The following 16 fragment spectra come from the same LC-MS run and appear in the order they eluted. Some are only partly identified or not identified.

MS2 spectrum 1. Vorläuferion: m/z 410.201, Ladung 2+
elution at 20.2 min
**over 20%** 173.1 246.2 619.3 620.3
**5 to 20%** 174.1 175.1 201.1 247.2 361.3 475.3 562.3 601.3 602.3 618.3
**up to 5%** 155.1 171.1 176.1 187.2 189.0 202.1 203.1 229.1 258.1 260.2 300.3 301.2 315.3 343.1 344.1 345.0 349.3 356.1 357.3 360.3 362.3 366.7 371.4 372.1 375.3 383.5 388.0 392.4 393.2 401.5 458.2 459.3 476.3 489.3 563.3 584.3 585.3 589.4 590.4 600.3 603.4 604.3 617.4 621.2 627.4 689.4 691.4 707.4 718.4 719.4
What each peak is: 175.1: y1 +R, 246.2: y2 +A, 361.3: y3 +N[Deamidated], 475.3: y4 +N, 562.3: y5 +S, 619.3: y6 +G, 201.1: b2 +SL, 343.1: y3-18, 458.2: y4-17, 601.3: y6-18, 602.3: y6-17, 627.4: b7-18, 173.1: a2, 362.3: y3 iso1, 476.3: y4 iso1, 563.3: y5 iso1, 603.4: y6-17 iso1, 620.3: y6 iso1
Candidates, best first:
1. SLGSNN[Deamidated]AR, high, 95%
PTMs: deamidation on N6
Calculated monoisotopic mass: 818.3882 Da
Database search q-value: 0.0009
Precursor neutral mass: 818.387 Da

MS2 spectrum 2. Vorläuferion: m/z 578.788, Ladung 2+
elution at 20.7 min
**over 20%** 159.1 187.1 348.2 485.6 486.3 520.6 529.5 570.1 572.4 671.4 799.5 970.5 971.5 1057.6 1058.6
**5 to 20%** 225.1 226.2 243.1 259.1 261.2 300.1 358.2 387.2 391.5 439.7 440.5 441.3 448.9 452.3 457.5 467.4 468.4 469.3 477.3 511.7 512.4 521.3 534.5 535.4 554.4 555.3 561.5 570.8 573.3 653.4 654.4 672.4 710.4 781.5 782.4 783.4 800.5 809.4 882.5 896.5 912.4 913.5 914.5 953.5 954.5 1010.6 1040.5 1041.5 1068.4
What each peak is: 261.2: y2 +NK, 348.2: y3 +S, 572.4: y5 +SH, 671.4: y6 +V, 799.5: y7 +Q, 913.5: y8 +N, 457.5: y8^2, 970.5: y9 +G, 485.6: y9^2, 1057.6: y10 +S, 529.5: y10^2, 187.1: b2 +VS, 358.2: b4 +GN, 486.3: b5 +Q, 672.4: b7 +VS, 809.4: b8 +H, 1010.6: b10 +SN, 243.1: y2-18, 467.4: y4-18, 554.4: y5-18, 555.3: y5-17, 653.4: y6-18, 782.4: y7-17, 953.5: y9-17, 1040.5: y10-17, 226.2: b3-18, 469.3: b5-17, 159.1: a2, 654.4: b7-18 or y6-17, 781.5: y7-18 or a8, 570.1: precursor-18^2, 573.3: y5 iso1, 783.4: y7-17 iso1, 800.5: y7 iso1, 914.5: y8 iso1, 954.5: y9-17 iso1, 971.5: y9 iso1, 1041.5: y10-17 iso1, 1058.6: y10 iso1
Candidates, best first:
1. VSGNQVSHSNK, very high, 99%
PTMs: none
Calculated monoisotopic mass: 1155.5632 Da
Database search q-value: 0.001
Precursor neutral mass: 1155.561 Da

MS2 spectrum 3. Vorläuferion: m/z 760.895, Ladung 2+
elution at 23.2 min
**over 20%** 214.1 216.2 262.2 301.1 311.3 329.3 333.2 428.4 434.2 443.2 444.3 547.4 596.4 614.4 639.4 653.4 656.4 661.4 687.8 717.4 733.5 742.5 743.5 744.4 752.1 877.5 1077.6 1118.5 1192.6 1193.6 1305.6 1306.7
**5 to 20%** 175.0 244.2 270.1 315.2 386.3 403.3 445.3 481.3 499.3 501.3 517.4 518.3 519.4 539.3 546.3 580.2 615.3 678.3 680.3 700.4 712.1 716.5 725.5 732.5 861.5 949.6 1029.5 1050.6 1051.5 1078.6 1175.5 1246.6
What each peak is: 403.3: y3 +KQK, 518.3: y4 +D, 732.5: y6 +LT, 861.5: y7 +E, 1077.6: y9 +SE, 539.3: y9^2, 1192.6: y10 +N[Deamidated], 1305.6: y11 +I, 653.4: y11^2, 717.4: y12^2 +K, 216.2: b2 +SK, 329.3: b3 +I, 444.3: b4 +N[Deamidated], 1118.5: b10, 1246.6: b11 +K, 687.8: b12^2 +Q, 386.3: y3-17, 501.3: y4-17, 1175.5: y10-17, 311.3: b3-18, 752.1: precursor-18^2, 445.3: b4 iso1, 1078.6: y9 iso1, 1193.6: y10 iso1, 1306.7: y11 iso1
Candidates, best first:
1. SKIN[Deamidated]SEELTDKQK, very high, 99%
PTMs: deamidation on N4
Calculated monoisotopic mass: 1519.7730 Da
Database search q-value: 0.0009
Precursor neutral mass: 1519.775 Da

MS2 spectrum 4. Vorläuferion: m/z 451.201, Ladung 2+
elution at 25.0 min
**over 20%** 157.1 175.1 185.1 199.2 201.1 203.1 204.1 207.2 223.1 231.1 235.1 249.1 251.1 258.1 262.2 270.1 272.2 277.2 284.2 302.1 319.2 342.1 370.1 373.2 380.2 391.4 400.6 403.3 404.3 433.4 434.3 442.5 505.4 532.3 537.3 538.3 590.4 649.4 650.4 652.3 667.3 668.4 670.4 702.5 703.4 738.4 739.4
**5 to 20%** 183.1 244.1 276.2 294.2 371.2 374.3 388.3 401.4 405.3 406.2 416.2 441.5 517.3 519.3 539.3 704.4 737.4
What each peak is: 262.2: y2 +N[Deamidated]K, 391.4: y3 +E, 538.3: y4 +F, 667.3: y5 +E, 738.4: y6 +A, 235.1: b2 +YA, 244.1: y2-18, 737.4: b6-18, 207.2: a2, 442.5: precursor-18^2, 539.3: y4 iso1, 668.4: y5 iso1, 739.4: y6 iso1
Candidates, best first:
1. YAEFEN[Deamidated]K, very high, 98%
PTMs: deamidation on N6
Calculated monoisotopic mass: 900.3865 Da
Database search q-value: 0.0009
Precursor neutral mass: 900.387 Da

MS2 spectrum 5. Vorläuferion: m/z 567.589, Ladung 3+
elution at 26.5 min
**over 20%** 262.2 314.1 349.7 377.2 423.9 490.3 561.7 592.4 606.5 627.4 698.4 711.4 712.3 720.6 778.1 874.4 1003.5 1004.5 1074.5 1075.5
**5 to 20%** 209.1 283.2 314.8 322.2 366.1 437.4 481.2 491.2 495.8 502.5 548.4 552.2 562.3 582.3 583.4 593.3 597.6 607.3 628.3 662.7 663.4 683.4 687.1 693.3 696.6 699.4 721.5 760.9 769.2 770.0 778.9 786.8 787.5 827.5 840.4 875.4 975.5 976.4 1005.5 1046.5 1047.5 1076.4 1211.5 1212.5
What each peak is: 262.2: y2 +DK, 377.2: y3 +N[Deamidated], 490.3: y4 +I, 627.4: y5 +H, 698.4: y6 +A, 349.7: y6^2, 827.5: y7 +E, 495.8: y8^2 +Y, 582.3: b4, 711.4: b5 +E, 874.4: b6 +Y, 1003.5: b7 +E, 502.5: b7^2, 1074.5: b8 +A, 1211.5: b9 +H, 606.5: b9^2, 720.6: b11^2 +IN[Deamidated], 778.1: b12^2 +D, 693.3: b5-18, 283.2: a2, 683.4: a5, 561.7: precursor-18^3, 491.2: y4 iso1, 628.3: y5 iso1, 699.4: y6 iso1, 712.3: b5 iso1, 875.4: b6 iso1, 1004.5: b7 iso1, 1075.5: b8 iso1, 1212.5: b9 iso1
Candidates, best first:
1. YFRDEYEAHIN[Deamidated]DK, very high, 99%
PTMs: deamidation on N11
Calculated monoisotopic mass: 1699.7478 Da
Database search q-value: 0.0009
Precursor neutral mass: 1699.745 Da

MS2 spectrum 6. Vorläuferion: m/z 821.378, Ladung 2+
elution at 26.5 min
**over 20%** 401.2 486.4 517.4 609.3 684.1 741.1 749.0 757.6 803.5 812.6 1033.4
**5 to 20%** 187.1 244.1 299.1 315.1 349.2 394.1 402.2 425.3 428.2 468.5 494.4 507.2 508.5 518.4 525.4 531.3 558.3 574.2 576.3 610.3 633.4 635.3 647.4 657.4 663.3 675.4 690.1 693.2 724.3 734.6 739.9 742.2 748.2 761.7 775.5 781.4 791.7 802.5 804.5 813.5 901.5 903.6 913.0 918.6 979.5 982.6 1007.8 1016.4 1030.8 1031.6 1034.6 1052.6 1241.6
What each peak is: 609.3: y5, 724.3: y6 +N[Deamidated], 979.5: y8 +RV, 1241.6: y10 +FD, 401.2: b3 +RED, 663.3: b5 +FD, 918.6: b7 +RV, 1033.4: b8 +N[Deamidated], 517.4: b8^2, 531.3: b4-17, 802.5: b6-17, 901.5: b7-17, 1016.4: b8-17, 635.3: a5, 812.6: precursor-18^2, 610.3: y5 iso1, 1034.6: b8 iso1
Candidates, best first:
1. REDFDRVN[Deamidated]GFEEK, very high, 98%
PTMs: deamidation on N8
Calculated monoisotopic mass: 1640.7431 Da
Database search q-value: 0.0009
Precursor neutral mass: 1640.741 Da

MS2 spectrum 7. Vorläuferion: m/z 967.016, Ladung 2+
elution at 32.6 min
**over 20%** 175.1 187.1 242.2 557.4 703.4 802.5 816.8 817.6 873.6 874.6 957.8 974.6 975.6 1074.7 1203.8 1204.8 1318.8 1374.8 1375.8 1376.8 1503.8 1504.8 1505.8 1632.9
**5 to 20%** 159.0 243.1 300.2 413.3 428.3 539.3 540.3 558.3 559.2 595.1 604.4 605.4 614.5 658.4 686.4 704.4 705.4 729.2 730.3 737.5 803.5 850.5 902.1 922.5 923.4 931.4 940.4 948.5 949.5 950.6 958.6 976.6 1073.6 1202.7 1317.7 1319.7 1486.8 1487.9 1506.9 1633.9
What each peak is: 175.1: y1 +R, 604.4: y5, 703.4: y6 +V, 802.5: y7 +V, 873.6: y8 +A, 974.6: y9 +T, 1073.6: y10 +V, 1202.7: y11 +E, 1317.7: y12 +D, 1374.8: y13 +G, 1503.8: y14 +E, 816.8: y15^2 +K, 922.5: y17^2 +VL, 187.1: b2 +SV, 300.2: b3 +L, 428.3: b4 +K, 557.4: b5 +E, 614.5: b6 +G, 729.2: b7 +D, 686.4: y6-17, 1486.8: y14-17, 539.3: b5-18, 940.4: b9-17, 159.0: a2, 874.6: y8 iso1, 1487.9: y14-17 iso1
Candidates, best first:
1. SVLKEGDEVTAVVTNVDR at M+2, moderate, 70%
2. SVLKEGDEVTAVVTN[Deamidated]VDR at M+1, very low, 20%
Either deamidation, or the instrument picked a heavier isotope.
Precursor neutral mass: 1932.017 Da (M+2 peak)

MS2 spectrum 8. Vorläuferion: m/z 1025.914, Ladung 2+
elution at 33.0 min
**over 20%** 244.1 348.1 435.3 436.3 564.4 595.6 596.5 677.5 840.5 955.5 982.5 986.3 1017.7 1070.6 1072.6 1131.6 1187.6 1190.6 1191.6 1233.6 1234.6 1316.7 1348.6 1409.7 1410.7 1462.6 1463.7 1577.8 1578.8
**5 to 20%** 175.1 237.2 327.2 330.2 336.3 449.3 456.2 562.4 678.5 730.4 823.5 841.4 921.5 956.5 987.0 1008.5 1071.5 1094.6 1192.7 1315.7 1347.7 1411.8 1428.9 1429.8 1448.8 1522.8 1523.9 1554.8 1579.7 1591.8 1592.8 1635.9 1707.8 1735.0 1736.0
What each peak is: 175.1: y1 +R, 435.3: y3 +PY, 564.4: y4 +E, 677.5: y5 +L, 840.5: y6 +Y, 955.5: y7 +D, 1070.6: y8 +D, 1233.6: y9 +Y, 1348.6: y10 +N[Deamidated], 1462.6: y11 +N, 1577.8: y12 +D, 244.1: b2 +EN, 823.5: y6-17, 327.2: b3-18, 456.2: b4-18, 436.3: y3 iso1, 678.5: y5 iso1, 841.4: y6 iso1, 956.5: y7 iso1, 1071.5: y8 iso1, 1234.6: y9 iso1, 1463.7: y11 iso1, 1578.8: y12 iso1
Candidates, best first:
1. ENTEDNN[Deamidated]YDDYLEPYR, moderate, 65%
2. ENTEDN[Deamidated]NYDDYLEPYR, very low, 30%
Positional isomers that this scan does not fully resolve.
Precursor neutral mass: 2049.813 Da

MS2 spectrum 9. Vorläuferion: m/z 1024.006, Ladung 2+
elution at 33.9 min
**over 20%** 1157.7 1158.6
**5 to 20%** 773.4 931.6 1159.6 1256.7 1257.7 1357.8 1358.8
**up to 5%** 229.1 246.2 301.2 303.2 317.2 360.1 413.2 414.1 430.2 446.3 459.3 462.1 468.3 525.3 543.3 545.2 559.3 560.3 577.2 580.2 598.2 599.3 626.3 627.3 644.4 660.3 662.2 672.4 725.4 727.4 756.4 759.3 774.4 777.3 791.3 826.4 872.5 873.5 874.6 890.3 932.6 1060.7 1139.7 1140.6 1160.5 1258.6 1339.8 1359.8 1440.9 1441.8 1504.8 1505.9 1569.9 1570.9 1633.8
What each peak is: 246.2: y2 +AR, 317.2: y3 +A, 446.3: y4 +E, 559.3: y5 +L, 931.6: y9, 1157.7: y11 +PE, 1256.7: y12 +V, 1357.8: y13 +T, 1504.8: y14 +M[Oxidation], 414.1: b4, 543.3: b5 +E, 1139.7: y11-18, 1140.6: y11-17, 773.4: b7-18, 560.3: y5 iso1, 932.6: y9 iso1, 1158.6: y11 iso1, 1257.7: y12 iso1, 1358.8: y13 iso1, 1505.9: y14 iso1
Candidates, best first:
1. IN[Deamidated]GQEM[Oxidation]TVPEGTTILEAAR, high, 95%
PTMs: deamidation on N2 and oxidation on M6
Calculated monoisotopic mass: 2045.9939 Da
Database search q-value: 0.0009
Precursor neutral mass: 2045.997 Da

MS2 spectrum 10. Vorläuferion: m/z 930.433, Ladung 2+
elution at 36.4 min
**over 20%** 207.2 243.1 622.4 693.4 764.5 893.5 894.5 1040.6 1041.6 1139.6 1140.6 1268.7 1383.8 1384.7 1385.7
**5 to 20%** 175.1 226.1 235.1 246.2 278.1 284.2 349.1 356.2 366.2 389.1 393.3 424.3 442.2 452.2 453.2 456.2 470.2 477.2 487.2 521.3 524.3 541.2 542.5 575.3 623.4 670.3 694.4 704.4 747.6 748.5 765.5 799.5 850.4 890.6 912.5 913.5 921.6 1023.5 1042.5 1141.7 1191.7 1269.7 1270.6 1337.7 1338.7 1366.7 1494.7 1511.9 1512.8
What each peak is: 175.1: y1 +R, 246.2: y2 +A, 393.3: y3 +F, 521.3: y4 +Q, 622.4: y5 +T, 693.4: y6 +A, 764.5: y7 +A, 893.5: y8 +E, 1040.6: y9 +F, 1139.6: y10 +V, 1268.7: y11 +E, 1383.8: y12 +N[Deamidated], 1511.9: y13 +Q, 235.1: b2 +AY, 349.1: b3 +N, 477.2: b4 +Q, 1023.5: y9-17, 1366.7: y12-17, 1494.7: y13-17, 575.3: b5-17, 704.4: b6-17, 207.2: a2, 747.6: y13-18^2 or y7-17, 921.6: precursor-18^2, 623.4: y5 iso1, 694.4: y6 iso1, 765.5: y7 iso1, 894.5: y8 iso1, 1041.6: y9 iso1, 1140.6: y10 iso1, 1269.7: y11 iso1, 1384.7: y12 iso1, 1512.8: y13 iso1
Candidates, best first:
1. AYNQN[Deamidated]EVFEAATQFAR, very high, 99%
PTMs: deamidation on N5
Calculated monoisotopic mass: 1858.8486 Da
Precursor neutral mass: 1858.851 Da

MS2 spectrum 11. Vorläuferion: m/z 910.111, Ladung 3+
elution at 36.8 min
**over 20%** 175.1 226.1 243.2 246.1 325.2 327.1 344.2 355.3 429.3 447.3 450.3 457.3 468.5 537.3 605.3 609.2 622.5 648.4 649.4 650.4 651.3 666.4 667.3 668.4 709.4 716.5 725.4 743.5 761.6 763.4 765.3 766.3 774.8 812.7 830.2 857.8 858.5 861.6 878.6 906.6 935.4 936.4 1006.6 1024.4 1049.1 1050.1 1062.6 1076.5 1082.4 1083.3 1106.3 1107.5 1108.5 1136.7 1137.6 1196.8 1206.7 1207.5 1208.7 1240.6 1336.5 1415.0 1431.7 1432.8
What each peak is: 175.1: y1 +R, 243.2: y3^2 +YF, 648.4: y4 +Y, 763.4: y5 +D, 878.6: y6 +N[Deamidated], 935.4: y7 +G, 1006.6: y8 +A, 1107.5: y9 +T, 1206.7: y10 +V, 1431.7: y12 +PQ, 716.5: y12^2, 1136.7: y21^2, 344.2: b3 +TNQ, 457.3: b4 +I, 327.1: b3-17, 906.6: b9-18, 429.3: a4, 936.4: y7 iso1, 1108.5: y9 iso1, 1432.8: y12 iso1
Candidates, best first:
1. TNQIPSVALSATNPQVTAGN[Deamidated]DYYFR, very high, 98%
PTMs: deamidation on N20
Calculated monoisotopic mass: 2727.3140 Da
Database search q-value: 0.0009
Precursor neutral mass: 2727.311 Da

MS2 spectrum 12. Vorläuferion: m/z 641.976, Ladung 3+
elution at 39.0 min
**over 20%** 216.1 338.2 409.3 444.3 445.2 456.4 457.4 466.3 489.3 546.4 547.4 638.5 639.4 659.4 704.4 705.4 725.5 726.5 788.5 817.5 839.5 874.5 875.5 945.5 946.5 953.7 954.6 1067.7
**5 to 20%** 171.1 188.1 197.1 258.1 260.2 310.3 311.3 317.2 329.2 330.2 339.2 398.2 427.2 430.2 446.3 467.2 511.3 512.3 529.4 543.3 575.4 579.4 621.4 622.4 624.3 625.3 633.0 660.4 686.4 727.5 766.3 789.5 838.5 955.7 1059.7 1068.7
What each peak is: 489.3: y5, 546.4: y6 +G, 659.4: y7 +L, 330.2: y7^2, 788.5: y8 +E, 444.3: y9^2 +V, 1059.7: y11 +N[Deamidated]G, 258.1: b3 +ADA, 766.3: b7, 529.4: y6-17, 547.4: y6 iso1, 660.4: y7 iso1, 789.5: y8 iso1
Candidates, best first:
1. ADAYDMVVN[Deamidated]GVELGGGSIR, high, 85%
PTMs: deamidation on N9
Calculated monoisotopic mass: 1922.9044 Da
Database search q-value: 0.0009
Precursor neutral mass: 1922.906 Da

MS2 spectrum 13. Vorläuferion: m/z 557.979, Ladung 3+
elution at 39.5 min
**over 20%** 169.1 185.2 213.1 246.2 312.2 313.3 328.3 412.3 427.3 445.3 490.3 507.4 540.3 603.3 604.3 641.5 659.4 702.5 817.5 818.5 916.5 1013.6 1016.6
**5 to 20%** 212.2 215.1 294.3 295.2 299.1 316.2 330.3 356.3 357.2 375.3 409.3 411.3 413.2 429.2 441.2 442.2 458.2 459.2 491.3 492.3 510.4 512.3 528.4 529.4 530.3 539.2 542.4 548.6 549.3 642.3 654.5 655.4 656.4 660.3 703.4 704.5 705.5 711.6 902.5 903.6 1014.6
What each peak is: 246.2: y2 +VK, 375.3: y3 +E, 490.3: y4 +N[Deamidated], 603.3: y5 +I, 702.5: y6 +V, 817.5: y7 +D, 916.5: y8 +V, 459.2: y8^2, 1013.6: y9 +P, 507.4: y9^2, 213.1: b2 +VL, 427.3: b4 +LT, 659.4: b6 +MT, 540.3: b5-18, 185.2: a2, 530.3: a5, 409.3: y7^2 or b4-18, 491.3: y4 iso1, 604.3: y5 iso1, 703.4: y6 iso1, 818.5: y7 iso1, 1014.6: y9 iso1
Candidates, best first:
1. VLLTMTPVDVIN[Deamidated]EVK, very high, 99%
PTMs: deamidation on N12
Calculated monoisotopic mass: 1670.9165 Da
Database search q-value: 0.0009
Precursor neutral mass: 1670.915 Da

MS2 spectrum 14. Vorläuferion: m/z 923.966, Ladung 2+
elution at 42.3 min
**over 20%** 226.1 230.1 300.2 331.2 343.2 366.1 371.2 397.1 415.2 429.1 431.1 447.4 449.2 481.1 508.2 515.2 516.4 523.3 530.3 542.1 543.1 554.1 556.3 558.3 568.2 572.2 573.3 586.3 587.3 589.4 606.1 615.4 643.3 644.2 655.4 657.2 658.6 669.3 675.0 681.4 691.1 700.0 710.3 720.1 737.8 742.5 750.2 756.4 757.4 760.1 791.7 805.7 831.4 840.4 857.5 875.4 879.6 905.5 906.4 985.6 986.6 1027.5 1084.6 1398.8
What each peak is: 449.2: y4, 300.2: b3 +KGN, 530.3: b5 +TE, 643.3: b6 +L, 756.4: b7 +L, 857.5: b8 +T, 985.6: b9 +Q, 1084.6: b10 +V, 1398.8: b13 +QDA, 805.7: b15-17^2, 757.4: b7 iso1, 986.6: b9 iso1
Candidates, best first:
1. KGNTELLTQVQDALDAM, very high, 99%
PTMs: none
Calculated monoisotopic mass: 1845.9142 Da
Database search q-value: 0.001
Precursor neutral mass: 1845.917 Da

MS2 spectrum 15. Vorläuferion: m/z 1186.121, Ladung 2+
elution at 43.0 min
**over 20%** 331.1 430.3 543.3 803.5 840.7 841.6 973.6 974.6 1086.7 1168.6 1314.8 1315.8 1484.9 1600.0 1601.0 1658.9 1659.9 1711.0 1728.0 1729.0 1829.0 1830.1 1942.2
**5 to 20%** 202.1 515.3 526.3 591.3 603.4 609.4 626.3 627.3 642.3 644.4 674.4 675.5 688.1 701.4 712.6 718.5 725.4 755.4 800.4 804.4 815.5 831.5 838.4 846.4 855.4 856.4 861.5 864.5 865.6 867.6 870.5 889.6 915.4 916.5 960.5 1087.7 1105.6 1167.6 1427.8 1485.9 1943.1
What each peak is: 603.4: y5, 674.4: y6 +A, 803.5: y7 +E, 973.6: y9 +GI, 1086.7: y10 +I, 1314.8: y12 +EV, 1427.8: y13 +I, 1484.9: y14 +G, 1600.0: y15 +N[Deamidated], 800.4: y15^2, 1728.0: y16 +Q, 864.5: y16^2, 1829.0: y17 +T, 915.4: y17^2, 1942.2: y18 +L, 202.1: b2 +SN, 331.1: b3 +E, 430.3: b4 +V, 543.3: b5 +L, 644.4: b6 +T, 1711.0: y16-17, 526.3: b5-17, 626.3: b6-18, 627.3: b6-17, 755.4: b7-17, 870.5: b8-17, 1168.6: b11-18, 515.3: a5, 916.5: a9 or y8, 804.4: y7 iso1, 974.6: y9 iso1, 1087.7: y10 iso1, 1315.8: y12 iso1, 1485.9: y14 iso1, 1601.0: y15 iso1, 1729.0: y16 iso1, 1830.1: y17 iso1, 1943.1: y18 iso1
Candidates, best first:
1. SNEVLTQN[Deamidated]GIEVIGIEASELVR, high, 95%
PTMs: deamidation on N8
Calculated monoisotopic mass: 2370.2278 Da
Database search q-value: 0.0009
Precursor neutral mass: 2370.227 Da

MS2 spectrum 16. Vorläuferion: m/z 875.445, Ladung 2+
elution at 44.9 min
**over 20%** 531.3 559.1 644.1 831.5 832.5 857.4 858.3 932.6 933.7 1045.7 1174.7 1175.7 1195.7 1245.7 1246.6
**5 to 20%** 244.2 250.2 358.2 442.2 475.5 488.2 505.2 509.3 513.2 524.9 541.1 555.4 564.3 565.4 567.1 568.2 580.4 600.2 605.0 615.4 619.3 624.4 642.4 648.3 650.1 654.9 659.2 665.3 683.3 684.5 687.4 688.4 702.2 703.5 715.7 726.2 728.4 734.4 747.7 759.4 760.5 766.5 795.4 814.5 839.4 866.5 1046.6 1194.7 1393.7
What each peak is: 564.3: y4, 734.4: y6 +LG, 831.5: y7 +P, 932.6: y8 +T, 1045.7: y9 +L, 1174.7: y10 +E, 1245.7: y11 +A, 244.2: b3 +N[Deamidated]GA, 358.2: b4 +N, 505.2: b5 +F, 814.5: y7-17, 488.2: b5-17, 687.4: b7-18, 866.5: precursor-18^2, 832.5: y7 iso1, 933.7: y8 iso1, 1046.6: y9 iso1, 1175.7: y10 iso1, 1246.6: y11 iso1
Candidates, best first:
1. N[Deamidated]GANFAELTPLGFLER, moderate, 65%
2. NGAN[Deamidated]FAELTPLGFLER, very low, 25%
Positional isomers that this scan does not fully resolve.
Precursor neutral mass: 1748.875 Da

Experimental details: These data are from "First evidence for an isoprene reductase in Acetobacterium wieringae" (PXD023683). Recorded for this sample: organism: enrichment culture (Acetobacterium wieringae and Comamonas sp.); material: cells; medium: H2/bicarbonate minimal medium; treatment: no isoprene; time: 10 days. Proteins were cut into peptides with trypsin. Tandem mass spectra were obtained on Orbitrap Fusion Lumos by means of HCD fragmentation. Fragment m/z values are accurate only to about 0.5.